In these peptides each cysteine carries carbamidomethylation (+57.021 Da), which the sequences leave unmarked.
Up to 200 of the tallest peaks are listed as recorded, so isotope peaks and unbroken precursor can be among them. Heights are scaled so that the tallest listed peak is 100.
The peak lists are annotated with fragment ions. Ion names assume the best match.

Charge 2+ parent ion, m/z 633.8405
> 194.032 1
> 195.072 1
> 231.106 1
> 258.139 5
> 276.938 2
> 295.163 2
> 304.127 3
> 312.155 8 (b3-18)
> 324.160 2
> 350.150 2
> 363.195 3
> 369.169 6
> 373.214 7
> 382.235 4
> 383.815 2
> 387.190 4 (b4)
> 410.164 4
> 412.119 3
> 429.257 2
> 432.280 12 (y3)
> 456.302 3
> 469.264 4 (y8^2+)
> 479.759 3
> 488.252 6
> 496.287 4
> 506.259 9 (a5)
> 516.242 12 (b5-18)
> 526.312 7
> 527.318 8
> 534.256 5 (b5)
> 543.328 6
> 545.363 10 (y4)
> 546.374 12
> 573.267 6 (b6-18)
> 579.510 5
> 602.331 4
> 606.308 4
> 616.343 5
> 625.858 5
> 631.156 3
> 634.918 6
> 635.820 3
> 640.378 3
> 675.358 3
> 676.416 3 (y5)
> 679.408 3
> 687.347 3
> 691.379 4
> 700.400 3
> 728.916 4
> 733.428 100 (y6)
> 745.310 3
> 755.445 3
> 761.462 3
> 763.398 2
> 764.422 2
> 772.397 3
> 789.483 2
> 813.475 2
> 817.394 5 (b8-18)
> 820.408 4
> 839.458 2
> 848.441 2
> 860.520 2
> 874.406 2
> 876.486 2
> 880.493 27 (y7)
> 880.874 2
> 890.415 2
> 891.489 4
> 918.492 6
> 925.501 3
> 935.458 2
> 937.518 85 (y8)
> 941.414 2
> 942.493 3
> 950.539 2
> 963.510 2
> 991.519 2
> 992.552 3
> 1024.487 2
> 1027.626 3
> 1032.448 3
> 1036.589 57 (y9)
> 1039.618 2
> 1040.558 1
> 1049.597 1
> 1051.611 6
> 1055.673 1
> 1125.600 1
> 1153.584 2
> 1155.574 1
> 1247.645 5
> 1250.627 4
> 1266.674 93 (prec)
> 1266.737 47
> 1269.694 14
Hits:
1. ETVGFGMLK(+86.04)AK	0.55
2. ETVGFGMLKAK(+86.04)	0.30
Localization is not certain.
From protein: Ragulator complex protein LAMTOR2 (Lamtor2, Q9JHS3); Taxon: Mus musculus; Measured neutral mass: 1265.666 Da

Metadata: In terms of species, the sample is from Mus musculus. Sample conditions: material: kidney. Protease for the digest: trypsin. Tandem mass spectra were obtained on timsTOF Pro. Peaks come from MaxQuant's processed lists, in which most multiply charged fragments are given as 1+.